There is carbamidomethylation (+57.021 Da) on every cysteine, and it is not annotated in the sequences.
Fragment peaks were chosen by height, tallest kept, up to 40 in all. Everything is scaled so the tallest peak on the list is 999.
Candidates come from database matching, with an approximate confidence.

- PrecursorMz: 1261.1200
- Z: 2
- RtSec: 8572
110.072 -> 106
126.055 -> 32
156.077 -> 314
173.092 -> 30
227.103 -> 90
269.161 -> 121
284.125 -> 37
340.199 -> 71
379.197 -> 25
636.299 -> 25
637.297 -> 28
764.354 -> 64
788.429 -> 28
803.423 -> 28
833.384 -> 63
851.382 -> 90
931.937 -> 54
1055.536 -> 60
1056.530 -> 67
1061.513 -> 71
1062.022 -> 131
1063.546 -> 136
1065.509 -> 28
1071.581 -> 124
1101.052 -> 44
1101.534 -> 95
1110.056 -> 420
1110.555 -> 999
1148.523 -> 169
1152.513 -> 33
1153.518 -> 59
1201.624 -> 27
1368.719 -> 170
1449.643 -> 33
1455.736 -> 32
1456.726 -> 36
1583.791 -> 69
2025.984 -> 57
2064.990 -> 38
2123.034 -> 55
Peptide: ATEPPPSQEGASPAEPSVYATLAIH isolated at M+1
Assignment confidence: 80%
Not ruled out: ATEPPPSQ[Deamidated]EGASPAEPSVYATLAIH, 10%
Taxon: Homo sapiens
Ion assignments (top candidate): 156.077 = y1, 269.161 = y2, 340.199 = y3, 788.429 = y7, 1071.581 = y10, 1368.719 = y13, 1455.736 = y14, 1583.791 = y16, 1061.513 = y21(2+), 1110.056 = y22(2+), 173.092 = b2, 1152.513 = b12, 1449.643 = b15, 1101.052 = y22-H2O(2+), 1101.534 = y22-NH3(2+), 284.125 = b3-H2O, 227.103 = int(EP), 379.197 = int(PPPS), 636.299 = int(PPPSQE), 110.072 = imm H, 637.297 = int(PPPSQE) isotope, 1062.022 = y21(2+) isotope, 1110.555 = y22(2+) isotope, 1153.518 = b12 isotope

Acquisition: The sample was obtained from Homo sapiens. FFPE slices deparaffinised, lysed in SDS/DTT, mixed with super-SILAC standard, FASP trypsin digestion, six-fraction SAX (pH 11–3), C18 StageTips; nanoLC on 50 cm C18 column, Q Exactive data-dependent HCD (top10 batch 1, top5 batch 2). The sample: material: formalin-fixed paraffin-embedded tumor tissue; clinical group: diffuse large B-cell lymphoma; mixed: patient tumor and super-SILAC cell line standard; extract: tryptic peptides, strong anion exchange fractionation. Fragmented using HCD.